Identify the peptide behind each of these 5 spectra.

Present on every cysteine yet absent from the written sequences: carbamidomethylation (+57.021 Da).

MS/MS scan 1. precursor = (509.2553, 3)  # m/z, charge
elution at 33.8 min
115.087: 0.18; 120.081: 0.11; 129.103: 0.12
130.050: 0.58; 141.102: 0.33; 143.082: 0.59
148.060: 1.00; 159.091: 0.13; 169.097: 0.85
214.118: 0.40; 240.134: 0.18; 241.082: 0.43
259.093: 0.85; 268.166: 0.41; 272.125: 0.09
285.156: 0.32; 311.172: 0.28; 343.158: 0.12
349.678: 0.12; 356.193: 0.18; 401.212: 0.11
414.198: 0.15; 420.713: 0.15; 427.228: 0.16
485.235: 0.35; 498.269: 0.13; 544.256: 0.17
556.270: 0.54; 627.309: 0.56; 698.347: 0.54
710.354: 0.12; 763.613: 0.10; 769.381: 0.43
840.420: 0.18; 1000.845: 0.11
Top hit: AAAAEAAAAAAAAPAVEE
Reliability: secure
Protein's organism: Caulobacter vibrioides; Cleavage: one end was not made by the enzyme; Residues whose order the peaks leave open: P14-E17
Fragment ions: 148.060 = y1, 259.093 = y2-H2O, 169.097 = int AP, 143.082 = b2, 130.050 = y1-H2O, 627.309 = b8, 556.270 = b7, 698.347 = b9, 769.381 = b10, 268.166 = int PAV, 214.118 = b3, 485.235 = b6, 141.102 = int AP-CO, 285.156 = b4, 311.172 = int AAAP, 115.087 = a2, 240.134 = int AAP, 840.420 = b11, 544.256 = y5, 414.198 = b5, 343.158 = int AAAE, 272.125 = int AAE

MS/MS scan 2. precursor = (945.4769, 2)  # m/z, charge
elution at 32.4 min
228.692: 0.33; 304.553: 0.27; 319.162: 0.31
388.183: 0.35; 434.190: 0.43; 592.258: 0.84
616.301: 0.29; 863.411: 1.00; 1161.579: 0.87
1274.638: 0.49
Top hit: VTTNAEIAQVGTISAN[+0.9840]GDK
Reliability: probable
Protein's organism: Caulobacter vibrioides; Residues whose order the peaks leave open: V1-E6, A8-V10, G11-I13, S14-A15, G17-K19
Fragment ions: 863.411 = y9, 1161.579 = y12, 592.258 = y6, 434.190 = y4, 388.183 = int TTNA, 319.162 = y3, 616.301 = b6

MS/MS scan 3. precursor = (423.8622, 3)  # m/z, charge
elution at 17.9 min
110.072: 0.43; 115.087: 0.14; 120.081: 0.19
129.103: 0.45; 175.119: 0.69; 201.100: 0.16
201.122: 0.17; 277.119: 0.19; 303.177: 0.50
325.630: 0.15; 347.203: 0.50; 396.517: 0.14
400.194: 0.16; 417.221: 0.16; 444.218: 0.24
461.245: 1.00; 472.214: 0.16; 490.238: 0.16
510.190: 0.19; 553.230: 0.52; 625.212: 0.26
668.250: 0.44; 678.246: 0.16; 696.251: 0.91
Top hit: DRVDDALNATR with an aluminium ion in place of three protons (+23.958 Da); the site is not settled
Reliability: probable
Protein's organism: Caulobacter vibrioides
Fragment ions: 461.245 = y4, 696.251 = b6, 175.119 = y1, 347.203 = y3, 625.212 = b5, 444.218 = y4-NH3, 510.190 = b4, 678.246 = b6-H2O

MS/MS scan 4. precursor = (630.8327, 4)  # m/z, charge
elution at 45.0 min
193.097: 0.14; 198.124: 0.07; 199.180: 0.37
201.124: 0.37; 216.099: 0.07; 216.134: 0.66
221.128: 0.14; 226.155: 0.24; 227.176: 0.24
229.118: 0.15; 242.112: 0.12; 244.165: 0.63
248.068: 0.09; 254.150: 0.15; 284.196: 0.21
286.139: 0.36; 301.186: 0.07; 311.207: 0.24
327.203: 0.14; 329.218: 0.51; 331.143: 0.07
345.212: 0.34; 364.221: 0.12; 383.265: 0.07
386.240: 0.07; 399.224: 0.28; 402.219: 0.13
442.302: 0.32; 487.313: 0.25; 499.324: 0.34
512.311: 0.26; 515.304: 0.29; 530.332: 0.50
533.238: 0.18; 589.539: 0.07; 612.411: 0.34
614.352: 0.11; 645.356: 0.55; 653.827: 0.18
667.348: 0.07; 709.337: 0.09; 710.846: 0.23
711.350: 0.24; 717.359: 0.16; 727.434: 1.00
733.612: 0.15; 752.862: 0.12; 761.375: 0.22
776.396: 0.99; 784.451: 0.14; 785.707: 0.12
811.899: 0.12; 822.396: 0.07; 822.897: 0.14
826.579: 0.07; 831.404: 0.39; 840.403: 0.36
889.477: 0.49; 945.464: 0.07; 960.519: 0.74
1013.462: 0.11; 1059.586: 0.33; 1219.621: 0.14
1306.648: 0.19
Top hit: SKIIGIDLGTTNSCVAIMDGKTPK with an M+1 precursor
Reliability: probable
Protein's organism: Caulobacter vibrioides; Residues whose order the peaks leave open: S1-K2, G20-K21, P23-K24
Fragment ions: 727.434 = b7, 776.396 = y7, 960.519 = y9, 216.134 = b2, 244.165 = y2, 645.356 = y6, 329.218 = b3, 530.332 = y5, 889.477 = y8, 831.404 = y16-H2O(2+), 201.124 = int ID-CO, 199.180 = int II-CO, 840.403 = y16(2+), 286.139 = int GID, 499.324 = b5, 612.411 = b6, 345.212 = y3, 1059.586 = y10, 442.302 = b4, 399.224 = int IGID, 711.350 = y13(2+) isotope, 227.176 = int II, 311.207 = b3-H2O, 226.155 = y2-H2O, 710.846 = y13(2+), 761.375 = y14(2+), 284.196 = int IIG, 1306.648 = y12, 653.827 = y12(2+), 229.118 = int ID, 1219.621 = y11, 327.203 = y3-H2O, 364.221 = b7(2+), 752.862 = y14-NH3(2+), 811.899 = y15(2+), 248.068 = int SC, 945.464 = y18-H2O(2+), 216.099 = int TN, 331.143 = int CVA, 198.124 = b2-H2O

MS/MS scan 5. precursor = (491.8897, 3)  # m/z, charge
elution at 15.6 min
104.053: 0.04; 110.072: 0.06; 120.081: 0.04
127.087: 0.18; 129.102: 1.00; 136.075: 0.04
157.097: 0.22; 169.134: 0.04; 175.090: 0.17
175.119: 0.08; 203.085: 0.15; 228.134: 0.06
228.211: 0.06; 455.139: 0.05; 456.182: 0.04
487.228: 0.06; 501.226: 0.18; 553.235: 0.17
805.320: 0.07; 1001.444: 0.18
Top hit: GVAMNPVDHPHGGGE
Reliability: probable
Protein's organism: Caulobacter vibrioides; Cleavage: one end was not made by the enzyme; Residues whose order the peaks leave open: G1-V2, M4-N5, P6-V7, D8-H9, H11-E15
Fragment ions: 129.102 = a2, 157.097 = b2, 501.226 = y10(2+), 1001.444 = y10, 175.090 = int AM-CO, 553.235 = y6, 203.085 = int AM, 805.320 = y8, 110.072 = Imm-H, 228.134 = b3, 456.182 = y5, 104.053 = Imm-M

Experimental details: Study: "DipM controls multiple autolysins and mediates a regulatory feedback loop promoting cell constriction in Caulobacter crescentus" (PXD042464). Material from Caulobacter vibrioides was analysed. Protein cleavage by trypsin. Fragmentation: HCD; instrument: Q Exactive Plus.